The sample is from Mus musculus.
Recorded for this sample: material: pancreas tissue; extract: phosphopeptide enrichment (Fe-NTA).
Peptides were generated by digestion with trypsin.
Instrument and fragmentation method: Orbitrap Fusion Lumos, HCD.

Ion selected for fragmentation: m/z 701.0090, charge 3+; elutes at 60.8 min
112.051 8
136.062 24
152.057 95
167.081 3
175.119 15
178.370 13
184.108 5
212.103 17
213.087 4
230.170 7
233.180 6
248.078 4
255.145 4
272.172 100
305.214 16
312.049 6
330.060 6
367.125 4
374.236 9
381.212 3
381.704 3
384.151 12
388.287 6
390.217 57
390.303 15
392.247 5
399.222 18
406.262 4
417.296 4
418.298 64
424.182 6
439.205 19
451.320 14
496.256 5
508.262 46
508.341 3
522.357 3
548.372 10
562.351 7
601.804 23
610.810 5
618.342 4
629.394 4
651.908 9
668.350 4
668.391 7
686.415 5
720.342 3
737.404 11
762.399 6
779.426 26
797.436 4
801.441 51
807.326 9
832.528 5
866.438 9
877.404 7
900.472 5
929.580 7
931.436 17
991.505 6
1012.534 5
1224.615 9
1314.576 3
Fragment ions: 175.119: y1+ +R, 272.172: y2+ +P, 877.404: y8+, 439.205: y8++, 418.298: b1+ +(tmtpro)-L, 629.394: b3+ +PN, 686.415: b4+ +G, 801.441: b5+ +D, 1012.534: b7+ +PN, 1224.615: b9+ +PD, 255.145: y2-NH3+, 779.426: y8-H3PO4+, 390.217: y8-H3PO4++, 991.505: y10-H3PO4+, 496.256: y10-H3PO4++, 601.804: y12-H3PO4++, 866.438: b15-H3PO4++, 390.303: a1+, 668.350: p-H3PO4+++, 184.108: int(PN-CO), 212.103: int(PN), 213.087: int(DP), 384.151: int(PNGD), 424.182: int(DPNP), 305.214: cleaved tag
Interpretation: (tmtpro)-LPNGDPNPDPGGRGT(ph)PR - secure
PTMs: a TMTpro tag on the N-terminus and phosphorylation on T15
Error: -1.1 ppm
Matched intensity: 55%
Backbone bonds with an ion: 8 of 16
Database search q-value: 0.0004
Protein: TSC22 domain family protein 4 (Tsc22d4, Q9EQN3)
Precursor neutral mass: 2100.005 Da
Order not shown by the fragments: P2-N3, P6-N7, P8-D9, P10-T15